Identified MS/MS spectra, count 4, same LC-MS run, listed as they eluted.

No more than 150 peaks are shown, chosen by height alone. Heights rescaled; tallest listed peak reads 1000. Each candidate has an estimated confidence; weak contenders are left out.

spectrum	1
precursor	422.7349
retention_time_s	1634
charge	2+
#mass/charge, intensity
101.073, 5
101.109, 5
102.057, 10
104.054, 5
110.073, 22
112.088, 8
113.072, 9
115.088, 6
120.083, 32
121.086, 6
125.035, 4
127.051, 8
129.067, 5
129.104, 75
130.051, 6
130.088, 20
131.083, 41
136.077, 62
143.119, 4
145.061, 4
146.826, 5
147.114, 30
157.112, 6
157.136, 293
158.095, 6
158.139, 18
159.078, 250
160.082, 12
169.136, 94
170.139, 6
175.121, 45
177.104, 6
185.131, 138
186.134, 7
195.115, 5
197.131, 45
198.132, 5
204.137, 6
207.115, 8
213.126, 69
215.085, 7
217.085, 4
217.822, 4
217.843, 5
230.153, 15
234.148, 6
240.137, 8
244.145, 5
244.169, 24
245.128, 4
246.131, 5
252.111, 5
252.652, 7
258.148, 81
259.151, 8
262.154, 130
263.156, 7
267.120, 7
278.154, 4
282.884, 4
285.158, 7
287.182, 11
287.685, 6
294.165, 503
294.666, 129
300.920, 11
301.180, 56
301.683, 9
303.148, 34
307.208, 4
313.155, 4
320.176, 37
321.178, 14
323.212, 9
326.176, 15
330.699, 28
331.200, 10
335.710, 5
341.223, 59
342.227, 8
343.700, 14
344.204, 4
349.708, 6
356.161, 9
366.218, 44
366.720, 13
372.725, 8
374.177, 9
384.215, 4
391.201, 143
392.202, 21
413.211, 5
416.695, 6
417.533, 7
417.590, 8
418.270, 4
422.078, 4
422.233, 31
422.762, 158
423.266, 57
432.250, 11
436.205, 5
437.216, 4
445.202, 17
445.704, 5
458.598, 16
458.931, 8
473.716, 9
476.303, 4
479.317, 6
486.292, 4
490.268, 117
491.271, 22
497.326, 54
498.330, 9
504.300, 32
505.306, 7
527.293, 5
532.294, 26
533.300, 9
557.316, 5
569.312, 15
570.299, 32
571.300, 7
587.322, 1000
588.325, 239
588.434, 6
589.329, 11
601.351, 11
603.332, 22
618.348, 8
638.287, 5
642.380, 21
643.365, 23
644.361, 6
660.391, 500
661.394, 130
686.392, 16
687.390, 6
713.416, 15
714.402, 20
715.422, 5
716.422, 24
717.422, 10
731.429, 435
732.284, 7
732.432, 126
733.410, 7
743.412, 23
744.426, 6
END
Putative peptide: TGVPVESR
How sure: 99%
Not ruled out: none
Interpreted peaks: immonium E = 102.057; immonium R-NH3 = 112.088; a2 = 131.083; y1-H2O = 157.112; y1-NH3 = 158.095; b2 = 159.078; b2 M+1 = 160.082; VP-CO internal = 169.136; VP-CO internal M+1 = 170.139; y1 = 175.121; VP internal = 197.131; VP internal M+1 = 198.132; ES internal = 217.085; a3 = 230.153; b3-H2O = 240.137; y2-H2O = 244.145; y2-NH3 = 245.128; b3 = 258.148; b3 M+1 = 259.151; y2 = 262.154; y2 M+1 = 263.156; y5-H2O 2+ = 285.158; y5 2+ = 294.165; y5 2+ M+1 = 294.666; PVE internal = 326.176; y6 2+ = 343.700; y6 2+ M+1 = 344.204; y3 = 391.201; y3 M+1 = 392.202; PVES internal = 413.211; y4 = 490.268; y4 M+1 = 491.271; y5-H2O = 569.312; y5-NH3 = 570.299; y5-NH3 M+1 = 571.300; y5 = 587.322; y5 M+1 = 588.325; y5 M+2 = 589.329; y6 = 686.392; y6 M+1 = 687.390; y7 = 743.412

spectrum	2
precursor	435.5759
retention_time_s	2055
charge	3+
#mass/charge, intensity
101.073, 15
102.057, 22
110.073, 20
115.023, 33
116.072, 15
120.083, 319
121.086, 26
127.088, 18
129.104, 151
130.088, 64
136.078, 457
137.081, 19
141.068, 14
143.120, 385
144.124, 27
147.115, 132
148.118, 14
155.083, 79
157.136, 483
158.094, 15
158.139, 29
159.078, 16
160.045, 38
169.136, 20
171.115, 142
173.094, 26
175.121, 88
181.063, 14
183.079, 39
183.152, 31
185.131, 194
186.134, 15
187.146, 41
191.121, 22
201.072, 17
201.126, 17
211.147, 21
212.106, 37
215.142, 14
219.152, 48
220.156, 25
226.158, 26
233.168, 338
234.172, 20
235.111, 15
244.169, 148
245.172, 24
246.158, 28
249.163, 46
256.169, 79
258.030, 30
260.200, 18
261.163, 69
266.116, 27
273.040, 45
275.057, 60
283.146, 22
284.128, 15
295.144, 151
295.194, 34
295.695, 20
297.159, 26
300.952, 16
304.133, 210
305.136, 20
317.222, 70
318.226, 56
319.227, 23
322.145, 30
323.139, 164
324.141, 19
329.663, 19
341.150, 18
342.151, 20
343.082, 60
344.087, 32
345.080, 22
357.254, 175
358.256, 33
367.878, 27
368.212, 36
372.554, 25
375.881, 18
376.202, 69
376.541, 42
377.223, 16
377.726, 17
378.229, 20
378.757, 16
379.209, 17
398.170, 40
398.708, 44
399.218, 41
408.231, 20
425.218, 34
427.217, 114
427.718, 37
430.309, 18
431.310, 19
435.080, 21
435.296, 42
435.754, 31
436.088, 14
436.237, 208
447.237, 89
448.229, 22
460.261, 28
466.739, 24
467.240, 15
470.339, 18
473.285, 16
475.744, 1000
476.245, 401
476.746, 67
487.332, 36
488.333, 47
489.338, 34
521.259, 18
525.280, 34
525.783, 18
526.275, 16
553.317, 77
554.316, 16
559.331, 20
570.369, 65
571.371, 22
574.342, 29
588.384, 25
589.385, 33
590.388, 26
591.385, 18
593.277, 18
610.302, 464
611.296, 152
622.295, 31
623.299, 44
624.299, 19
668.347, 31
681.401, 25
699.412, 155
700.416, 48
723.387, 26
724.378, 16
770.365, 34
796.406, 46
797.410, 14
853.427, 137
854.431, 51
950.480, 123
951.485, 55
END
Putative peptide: AIAVPGGADKYSR
How sure: 99%
Not ruled out: none
Interpreted peaks: immonium Y = 136.078; immonium Y M+1 = 137.081; a2 = 157.136; y1-NH3 = 158.094; a2 M+1 = 158.139; y1 = 175.121; b2 = 185.131; b2 M+1 = 186.134; PGG internal = 212.106; b3 = 256.169; PGGA internal = 283.146; PGGAD internal = 398.170; y7 2+ = 398.708; y3 = 425.218; y8 2+ = 427.217; y8 2+ M+1 = 427.718; y9-H2O 2+ = 466.739; y9-H2O 2+ M+1 = 467.240; y9 2+ = 475.744; y9 2+ M+1 = 476.245; y9 2+ M+2 = 476.746; y10 2+ = 525.280; y10 2+ M+1 = 525.783; y4 = 553.317; y4 M+1 = 554.316; y5 = 668.347; y7 = 796.406; y7 M+1 = 797.410; y8 = 853.427; y8 M+1 = 854.431; y9 = 950.480; y9 M+1 = 951.485

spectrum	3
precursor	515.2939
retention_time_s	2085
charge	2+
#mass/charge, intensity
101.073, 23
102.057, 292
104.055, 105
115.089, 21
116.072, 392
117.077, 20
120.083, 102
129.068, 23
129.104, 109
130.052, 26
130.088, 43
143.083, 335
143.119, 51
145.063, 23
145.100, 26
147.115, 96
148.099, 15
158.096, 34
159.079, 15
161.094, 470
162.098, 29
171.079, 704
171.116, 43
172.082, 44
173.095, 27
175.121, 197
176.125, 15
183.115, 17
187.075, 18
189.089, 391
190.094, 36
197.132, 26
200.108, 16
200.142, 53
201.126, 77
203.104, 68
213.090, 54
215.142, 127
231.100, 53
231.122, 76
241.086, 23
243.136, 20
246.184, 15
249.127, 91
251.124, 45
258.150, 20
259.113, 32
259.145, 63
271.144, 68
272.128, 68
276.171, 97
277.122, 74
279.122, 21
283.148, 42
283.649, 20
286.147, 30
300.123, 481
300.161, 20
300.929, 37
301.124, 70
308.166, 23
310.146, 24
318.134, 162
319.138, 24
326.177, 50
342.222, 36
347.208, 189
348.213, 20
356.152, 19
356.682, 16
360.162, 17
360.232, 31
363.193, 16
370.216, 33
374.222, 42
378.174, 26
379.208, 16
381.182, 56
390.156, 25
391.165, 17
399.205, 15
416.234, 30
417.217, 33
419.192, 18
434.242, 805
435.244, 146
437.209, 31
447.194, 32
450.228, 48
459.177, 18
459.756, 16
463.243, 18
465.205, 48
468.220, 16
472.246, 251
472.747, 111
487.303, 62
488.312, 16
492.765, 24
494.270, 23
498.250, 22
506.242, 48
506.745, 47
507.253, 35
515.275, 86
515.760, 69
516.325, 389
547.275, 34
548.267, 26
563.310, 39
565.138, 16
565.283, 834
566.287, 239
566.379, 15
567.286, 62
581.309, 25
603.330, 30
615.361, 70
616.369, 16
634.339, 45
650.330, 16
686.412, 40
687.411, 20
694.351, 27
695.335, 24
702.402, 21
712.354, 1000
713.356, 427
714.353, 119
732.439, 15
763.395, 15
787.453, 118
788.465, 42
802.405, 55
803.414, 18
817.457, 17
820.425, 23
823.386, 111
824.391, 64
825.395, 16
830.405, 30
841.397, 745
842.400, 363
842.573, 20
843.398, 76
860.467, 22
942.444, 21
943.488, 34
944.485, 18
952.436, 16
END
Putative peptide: EITAQLAQR
How sure: 90%
Not ruled out: none
Interpreted peaks: a1 = 102.057; y1-NH3 = 158.096; y1 = 175.121; y1 M+1 = 176.125; a2 = 215.142; b2 = 243.136; b3-H2O = 326.177; y3 = 374.222; y4 = 487.303; y5 = 615.361; y5 M+1 = 616.369; y6 = 686.412; y6 M+1 = 687.411; y7 = 787.453

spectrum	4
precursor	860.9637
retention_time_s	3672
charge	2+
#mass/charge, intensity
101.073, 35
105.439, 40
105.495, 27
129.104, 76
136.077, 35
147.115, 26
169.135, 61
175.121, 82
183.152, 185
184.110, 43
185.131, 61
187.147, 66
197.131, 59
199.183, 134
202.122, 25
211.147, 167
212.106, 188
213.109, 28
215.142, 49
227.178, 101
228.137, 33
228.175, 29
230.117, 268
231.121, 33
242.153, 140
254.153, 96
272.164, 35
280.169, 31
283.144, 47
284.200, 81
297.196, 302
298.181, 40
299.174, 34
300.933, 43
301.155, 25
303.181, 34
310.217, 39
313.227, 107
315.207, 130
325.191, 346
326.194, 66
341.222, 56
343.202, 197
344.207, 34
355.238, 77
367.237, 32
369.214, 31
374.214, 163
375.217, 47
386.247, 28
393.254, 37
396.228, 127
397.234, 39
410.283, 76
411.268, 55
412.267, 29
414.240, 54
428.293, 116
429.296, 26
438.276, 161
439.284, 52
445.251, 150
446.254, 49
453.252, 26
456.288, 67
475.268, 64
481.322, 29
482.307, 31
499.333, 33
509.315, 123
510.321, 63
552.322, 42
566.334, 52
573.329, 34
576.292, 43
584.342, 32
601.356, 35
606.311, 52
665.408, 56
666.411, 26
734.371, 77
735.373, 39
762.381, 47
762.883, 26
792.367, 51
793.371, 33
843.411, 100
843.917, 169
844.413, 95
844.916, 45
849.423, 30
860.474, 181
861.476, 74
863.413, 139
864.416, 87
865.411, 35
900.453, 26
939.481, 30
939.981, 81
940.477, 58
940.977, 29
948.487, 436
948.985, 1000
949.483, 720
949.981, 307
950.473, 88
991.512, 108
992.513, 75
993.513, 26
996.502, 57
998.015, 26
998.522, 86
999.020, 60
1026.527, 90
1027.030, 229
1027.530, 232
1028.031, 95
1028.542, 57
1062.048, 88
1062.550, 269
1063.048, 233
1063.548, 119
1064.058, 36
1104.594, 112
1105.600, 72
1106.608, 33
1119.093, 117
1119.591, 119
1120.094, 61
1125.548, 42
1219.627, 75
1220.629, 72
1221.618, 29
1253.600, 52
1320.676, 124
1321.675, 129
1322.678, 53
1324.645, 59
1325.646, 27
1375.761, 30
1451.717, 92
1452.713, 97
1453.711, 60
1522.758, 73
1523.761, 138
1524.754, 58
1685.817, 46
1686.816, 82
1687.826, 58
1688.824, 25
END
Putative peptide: LGLLAQEFFEQAAQR
How sure: 90%
Not ruled out: none
Interpreted peaks: immonium Q = 101.073; y1 = 175.121; b3 = 284.200; y2 = 303.181; y3 = 374.214; y3 M+1 = 375.217; y4 = 445.251; y4 M+1 = 446.254; y7 = 849.423; y8 = 996.502; y9 = 1125.548; y10 = 1253.600; y11 = 1324.645; y11 M+1 = 1325.646
Probably co-isolated: AGTILAGVPIYAMTDLKEQMTAQR, charge 3, m/z 860.13; its peaks: b3 = 230.117; b4 = 343.202; b5 = 456.288; y4 = 475.268; b7 = 584.342; y5 = 606.311; y6 = 734.371; y7 = 863.413; y8 = 991.512; y9 = 1104.594; y10 = 1219.627; y11 = 1320.676; y12 = 1451.717; y13 = 1522.758; y14 = 1685.817

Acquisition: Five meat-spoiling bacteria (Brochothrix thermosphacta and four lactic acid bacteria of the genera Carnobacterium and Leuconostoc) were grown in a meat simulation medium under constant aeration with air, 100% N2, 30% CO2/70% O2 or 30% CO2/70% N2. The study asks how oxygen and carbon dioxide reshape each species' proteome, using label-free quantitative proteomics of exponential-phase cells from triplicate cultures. Recorded for this sample: material: bacterial cells; medium: meat simulation medium; time: exponential growth phase. Proteolysis: trypsin. Instrument: Q Exactive HF-X (fragmentation by HCD).